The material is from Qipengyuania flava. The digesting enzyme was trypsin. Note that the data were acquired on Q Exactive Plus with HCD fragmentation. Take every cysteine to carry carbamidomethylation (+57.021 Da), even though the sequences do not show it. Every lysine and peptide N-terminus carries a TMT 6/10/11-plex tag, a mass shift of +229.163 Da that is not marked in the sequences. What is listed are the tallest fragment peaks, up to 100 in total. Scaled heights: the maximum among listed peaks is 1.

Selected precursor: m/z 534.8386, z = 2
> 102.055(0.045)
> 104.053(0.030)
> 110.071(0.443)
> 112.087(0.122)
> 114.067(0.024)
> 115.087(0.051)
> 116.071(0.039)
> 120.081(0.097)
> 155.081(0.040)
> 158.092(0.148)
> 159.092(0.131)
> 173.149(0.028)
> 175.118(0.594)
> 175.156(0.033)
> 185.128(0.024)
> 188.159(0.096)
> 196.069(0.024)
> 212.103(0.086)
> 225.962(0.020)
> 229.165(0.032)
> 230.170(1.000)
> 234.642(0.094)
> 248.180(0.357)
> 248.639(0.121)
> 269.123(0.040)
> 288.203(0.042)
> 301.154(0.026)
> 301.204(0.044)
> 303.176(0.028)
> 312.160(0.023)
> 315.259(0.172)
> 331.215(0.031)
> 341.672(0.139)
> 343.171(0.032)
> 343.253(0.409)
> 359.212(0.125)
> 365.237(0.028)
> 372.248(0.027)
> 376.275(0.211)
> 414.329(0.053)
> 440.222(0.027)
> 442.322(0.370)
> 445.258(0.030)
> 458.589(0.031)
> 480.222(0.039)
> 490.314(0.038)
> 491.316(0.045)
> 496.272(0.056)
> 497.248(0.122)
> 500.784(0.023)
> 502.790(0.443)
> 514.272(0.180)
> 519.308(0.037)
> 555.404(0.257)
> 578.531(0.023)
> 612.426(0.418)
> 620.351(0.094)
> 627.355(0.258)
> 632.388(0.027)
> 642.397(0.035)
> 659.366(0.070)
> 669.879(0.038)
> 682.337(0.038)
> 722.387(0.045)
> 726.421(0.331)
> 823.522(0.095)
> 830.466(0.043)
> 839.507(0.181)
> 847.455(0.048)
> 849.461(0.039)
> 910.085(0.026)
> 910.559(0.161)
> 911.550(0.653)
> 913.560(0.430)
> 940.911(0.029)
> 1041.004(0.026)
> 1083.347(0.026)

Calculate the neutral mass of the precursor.
The neutral mass is 1067.663 Da, from (m/z − 1.00728) × 2.

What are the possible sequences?
LVIGPNAR (99%)

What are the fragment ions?
112.087: imm. R-NH3, 158.092: y1-NH3, 175.118: y1, 230.170: tag ion, 269.123: int GPN, 315.259: a1, 343.171: y3-NH3, 343.253: b1, 414.329: a2, 440.222: y4-NH3, 442.322: b2, 497.248: y5-NH3, 514.272: y5, 555.404: b3, 612.426: b4, 627.355: y6, 726.421: y7, 823.522: b6

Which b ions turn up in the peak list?
b1, b2, b3, b4 and b6.

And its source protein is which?
Uroporphyrinogen decarboxylase (hemE, A0A5P6N8J0), residues 215 to 222.

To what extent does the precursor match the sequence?
The theoretical value, m/z 534.8400, yields a relative error of -2.6 ppm.